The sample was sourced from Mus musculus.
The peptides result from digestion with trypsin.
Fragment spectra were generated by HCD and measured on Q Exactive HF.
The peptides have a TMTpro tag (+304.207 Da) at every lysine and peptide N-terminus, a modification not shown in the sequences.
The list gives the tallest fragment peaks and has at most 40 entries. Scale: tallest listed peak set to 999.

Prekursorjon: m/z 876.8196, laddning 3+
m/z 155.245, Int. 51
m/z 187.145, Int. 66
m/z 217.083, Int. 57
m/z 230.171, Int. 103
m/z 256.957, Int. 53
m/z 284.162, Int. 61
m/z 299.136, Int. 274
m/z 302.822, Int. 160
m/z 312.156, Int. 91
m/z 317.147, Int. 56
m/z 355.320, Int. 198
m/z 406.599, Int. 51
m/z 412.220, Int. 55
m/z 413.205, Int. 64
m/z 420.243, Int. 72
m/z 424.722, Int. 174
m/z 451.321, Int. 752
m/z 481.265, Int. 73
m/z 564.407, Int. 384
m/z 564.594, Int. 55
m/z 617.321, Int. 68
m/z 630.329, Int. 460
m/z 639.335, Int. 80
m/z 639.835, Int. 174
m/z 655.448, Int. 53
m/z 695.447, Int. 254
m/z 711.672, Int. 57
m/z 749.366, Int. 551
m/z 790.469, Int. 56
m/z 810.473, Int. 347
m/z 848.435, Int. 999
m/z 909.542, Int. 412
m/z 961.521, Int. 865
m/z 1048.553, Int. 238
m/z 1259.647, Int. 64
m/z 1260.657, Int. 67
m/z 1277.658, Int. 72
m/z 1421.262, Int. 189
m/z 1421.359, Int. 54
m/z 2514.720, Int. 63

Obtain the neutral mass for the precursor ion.
M = (m/z − 1.00728) × 3 = 2627.437 Da.

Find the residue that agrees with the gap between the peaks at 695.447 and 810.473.
The peaks are 115.026 apart, matching aspartate (D) with residue mass 115.027.

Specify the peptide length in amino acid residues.
Length: 18 residues.

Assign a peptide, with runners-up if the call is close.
{"DAEEVISQTIDTIVDMIK": 0.99}

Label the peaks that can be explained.
451.321 (y1+) | 564.407 (y2+) | 695.447 (y3+) | 810.473 (y4+) | 909.542 (y5+) | 420.243 (b1+) | 749.366 (b4+) | 848.435 (b5+) | 961.521 (b6+) | 1048.553 (b7+) | 1277.658 (b9+) | 1259.647 (b9-H2O+) | 217.083 (int DT) | 299.136 (int SQT-H2O) | 317.147 (int SQT) | 1260.657 (b9-H2O+ isotope)

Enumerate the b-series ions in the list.
b1, b4, b5, b6, b7 and b9.

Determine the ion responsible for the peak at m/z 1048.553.
The m/z 1048.553 peak is b7+, meaning the first 7 residues (DAEEVIS), charge 1+.